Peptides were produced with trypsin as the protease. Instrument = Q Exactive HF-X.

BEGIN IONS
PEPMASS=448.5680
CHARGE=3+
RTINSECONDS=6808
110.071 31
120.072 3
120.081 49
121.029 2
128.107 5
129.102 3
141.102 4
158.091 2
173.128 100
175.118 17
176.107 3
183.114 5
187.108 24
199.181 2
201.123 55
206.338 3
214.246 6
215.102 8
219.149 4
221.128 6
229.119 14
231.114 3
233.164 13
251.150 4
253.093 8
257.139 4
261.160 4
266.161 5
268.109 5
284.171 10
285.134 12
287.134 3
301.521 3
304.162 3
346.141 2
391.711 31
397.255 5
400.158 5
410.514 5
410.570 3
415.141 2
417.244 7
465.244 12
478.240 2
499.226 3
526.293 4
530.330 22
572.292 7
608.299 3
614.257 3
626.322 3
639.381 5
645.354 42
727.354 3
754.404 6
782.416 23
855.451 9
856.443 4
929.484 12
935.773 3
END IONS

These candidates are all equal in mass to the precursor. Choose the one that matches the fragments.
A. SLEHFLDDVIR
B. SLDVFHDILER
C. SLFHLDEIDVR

SLDVFHDILER, candidate B. Series b and y, matched ions: 3 for A, 11 for B and 4 for C.

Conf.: 99%
Labelled peaks: y1 = 175.118; y2 = 304.162; y3 = 417.244; y4 = 530.330; y5 = 645.354; y6 = 782.416; y6++ = 391.711; y7 = 929.484; y7++ = 465.244; y9++ = 572.292; b2 = 201.123; y1-NH3 = 158.091; y2-NH3 = 287.134; b2-H2O = 183.114; a2 = 173.128; internal-DV-CO = 187.108; internal-DV = 215.102; internal-LD = 229.119; internal-HD = 253.093; internal-FH-CO = 257.139; internal-FH = 285.134; internal-FHD = 400.158; internal-DVFH = 499.226; immonium H = 110.071; immonium F = 120.081